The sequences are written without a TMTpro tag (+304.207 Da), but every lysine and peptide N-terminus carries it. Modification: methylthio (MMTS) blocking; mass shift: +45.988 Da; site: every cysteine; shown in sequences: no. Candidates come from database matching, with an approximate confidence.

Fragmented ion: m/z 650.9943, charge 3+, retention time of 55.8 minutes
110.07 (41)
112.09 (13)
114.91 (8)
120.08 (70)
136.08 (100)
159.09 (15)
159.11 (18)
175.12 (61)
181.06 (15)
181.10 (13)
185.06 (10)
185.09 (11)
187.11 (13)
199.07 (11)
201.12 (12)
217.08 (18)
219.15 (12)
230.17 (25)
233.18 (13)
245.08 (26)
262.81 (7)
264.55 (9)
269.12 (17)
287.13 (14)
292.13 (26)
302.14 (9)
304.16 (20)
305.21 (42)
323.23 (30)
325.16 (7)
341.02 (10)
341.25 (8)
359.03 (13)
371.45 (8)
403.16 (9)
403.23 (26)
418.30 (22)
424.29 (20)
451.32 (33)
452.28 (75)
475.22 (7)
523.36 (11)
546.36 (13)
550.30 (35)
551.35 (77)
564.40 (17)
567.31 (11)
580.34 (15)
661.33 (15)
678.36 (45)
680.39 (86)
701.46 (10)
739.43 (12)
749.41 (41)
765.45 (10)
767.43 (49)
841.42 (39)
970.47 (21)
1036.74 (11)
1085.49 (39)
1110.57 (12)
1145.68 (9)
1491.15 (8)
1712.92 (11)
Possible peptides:
1) FVESVDEYQFVER - 99%
Formula: C83[13C]7H132N18[15N]2O28
Monoisotopic mass: 1949.9695 Da
Source protein: Large ribosomal subunit protein mL49 (MRPL49, Q13405)
Position in protein: 38-50
Observed mass: 1949.961 Da
Residues the ladder does not order: none
Labelled peaks: 175.12 -> y1, 304.16 -> y2, 403.23 -> y3, 550.30 -> y4, 678.36 -> y5, 841.42 -> y6, 970.47 -> y7, 1085.49 -> y8, 452.28 -> b1, 551.35 -> b2, 680.39 -> b3, 767.43 -> b4, 1110.57 -> b7, 287.13 -> y2-NH3, 661.33 -> y5-NH3, 749.41 -> b4-H2O, 424.29 -> a1, 523.36 -> a2, 739.43 -> a4, 159.11 -> SV-CO internal, 187.11 -> SV internal, 199.07 -> ES-H2O internal, 217.08 -> ES internal, 245.08 -> DE internal, 292.13 -> YQ internal, 302.14 -> SVD internal, 112.09 -> immonium R-NH3, 120.08 -> immonium F, 136.08 -> immonium Y, 305.21 -> cleaved tag

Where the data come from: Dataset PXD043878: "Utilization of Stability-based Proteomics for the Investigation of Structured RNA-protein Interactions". Sample origin: Homo sapiens. Conditions of this sample: strain: LNCaP; material: nuclear lysate. Peptides were produced with trypsin as the protease. Measured on Orbitrap Exploris 480 (HCD).